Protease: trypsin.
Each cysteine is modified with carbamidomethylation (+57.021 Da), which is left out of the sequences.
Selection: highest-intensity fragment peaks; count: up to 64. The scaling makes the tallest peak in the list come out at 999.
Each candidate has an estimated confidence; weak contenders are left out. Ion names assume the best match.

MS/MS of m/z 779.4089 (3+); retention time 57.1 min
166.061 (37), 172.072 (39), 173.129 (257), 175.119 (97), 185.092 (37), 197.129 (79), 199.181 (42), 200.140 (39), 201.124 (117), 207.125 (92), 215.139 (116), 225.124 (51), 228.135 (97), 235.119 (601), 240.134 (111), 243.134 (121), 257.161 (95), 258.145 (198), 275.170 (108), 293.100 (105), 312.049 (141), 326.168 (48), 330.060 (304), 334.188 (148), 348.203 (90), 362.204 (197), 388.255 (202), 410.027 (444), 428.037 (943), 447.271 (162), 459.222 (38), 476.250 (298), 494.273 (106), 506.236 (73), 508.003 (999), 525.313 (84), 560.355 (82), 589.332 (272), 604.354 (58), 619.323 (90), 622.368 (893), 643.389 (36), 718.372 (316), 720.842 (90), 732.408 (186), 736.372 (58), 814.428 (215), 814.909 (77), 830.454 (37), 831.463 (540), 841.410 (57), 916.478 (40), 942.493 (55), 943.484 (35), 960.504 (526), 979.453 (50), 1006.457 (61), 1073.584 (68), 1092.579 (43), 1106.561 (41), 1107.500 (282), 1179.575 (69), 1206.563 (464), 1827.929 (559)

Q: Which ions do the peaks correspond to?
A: y2 +QK 275.170 | y3 +S 362.204 | y4 +N 476.250 | y5 +L 589.332 | y6 +E 718.372 | y7 +L 831.463 | y8 +E 960.504 | y9 +I 1073.584 | b5 506.236 | b6 +L 619.323 | b7 +L 732.408 | b11 1092.579 | y2-H2O 257.161 | y2-NH3 258.145 | y4-NH3 459.222 | y7-NH3 814.428 | y8-H2O 942.493 | y8-NH3 943.484 | b9-H2O 916.478 | internal-PHV 334.188 | internal-PHVL 447.271 | internal-PHVLL 560.355

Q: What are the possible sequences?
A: GDPHVLLTTSAGNIELELNSQK [99%]